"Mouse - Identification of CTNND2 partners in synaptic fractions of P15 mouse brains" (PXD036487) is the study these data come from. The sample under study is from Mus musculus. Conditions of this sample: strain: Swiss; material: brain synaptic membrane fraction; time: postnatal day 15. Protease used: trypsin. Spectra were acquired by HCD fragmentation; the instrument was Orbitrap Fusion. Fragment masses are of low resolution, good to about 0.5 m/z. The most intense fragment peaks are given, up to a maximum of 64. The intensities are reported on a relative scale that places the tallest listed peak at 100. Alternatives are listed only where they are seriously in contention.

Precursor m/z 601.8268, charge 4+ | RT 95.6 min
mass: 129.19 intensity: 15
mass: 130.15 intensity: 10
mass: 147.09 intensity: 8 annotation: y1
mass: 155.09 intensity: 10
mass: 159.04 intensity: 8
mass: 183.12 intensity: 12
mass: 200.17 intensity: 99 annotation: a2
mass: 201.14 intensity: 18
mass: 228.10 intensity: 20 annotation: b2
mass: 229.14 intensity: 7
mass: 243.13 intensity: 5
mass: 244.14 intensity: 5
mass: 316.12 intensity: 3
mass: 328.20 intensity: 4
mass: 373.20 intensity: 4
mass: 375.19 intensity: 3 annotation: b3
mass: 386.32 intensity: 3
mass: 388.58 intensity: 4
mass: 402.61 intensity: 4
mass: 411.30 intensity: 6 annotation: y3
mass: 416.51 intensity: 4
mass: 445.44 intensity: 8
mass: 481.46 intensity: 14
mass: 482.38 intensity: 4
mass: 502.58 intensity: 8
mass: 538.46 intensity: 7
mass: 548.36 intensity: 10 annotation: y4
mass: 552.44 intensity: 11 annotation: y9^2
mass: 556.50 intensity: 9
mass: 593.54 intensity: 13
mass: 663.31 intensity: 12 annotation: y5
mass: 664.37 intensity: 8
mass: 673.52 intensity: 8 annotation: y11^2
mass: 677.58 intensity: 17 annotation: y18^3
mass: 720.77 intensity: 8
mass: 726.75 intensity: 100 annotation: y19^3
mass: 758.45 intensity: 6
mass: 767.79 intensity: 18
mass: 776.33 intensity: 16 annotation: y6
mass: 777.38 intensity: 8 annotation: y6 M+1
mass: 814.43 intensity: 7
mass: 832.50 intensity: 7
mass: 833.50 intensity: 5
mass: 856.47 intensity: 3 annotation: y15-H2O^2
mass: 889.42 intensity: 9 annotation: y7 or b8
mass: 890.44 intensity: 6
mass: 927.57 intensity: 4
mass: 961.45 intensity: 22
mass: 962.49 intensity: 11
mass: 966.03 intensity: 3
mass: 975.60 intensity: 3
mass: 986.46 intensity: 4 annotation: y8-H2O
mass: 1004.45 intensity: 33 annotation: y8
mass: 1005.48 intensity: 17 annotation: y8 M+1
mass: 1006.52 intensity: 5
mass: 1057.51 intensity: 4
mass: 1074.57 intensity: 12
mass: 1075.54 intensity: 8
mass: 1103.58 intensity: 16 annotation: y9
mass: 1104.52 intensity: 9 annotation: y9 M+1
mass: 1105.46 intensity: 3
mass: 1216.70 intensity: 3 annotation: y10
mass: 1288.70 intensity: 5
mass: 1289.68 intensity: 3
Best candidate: NIFSGRLTAVELVDILDHYTK
Conf.: 99%
Close rivals: nothing close
Intensity explained: 56% | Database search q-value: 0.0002 | Observed mass: 2403.278 Da | Order not fixed by the main ion series: N1-I2, S4-V10, D14-I15, Y19-T20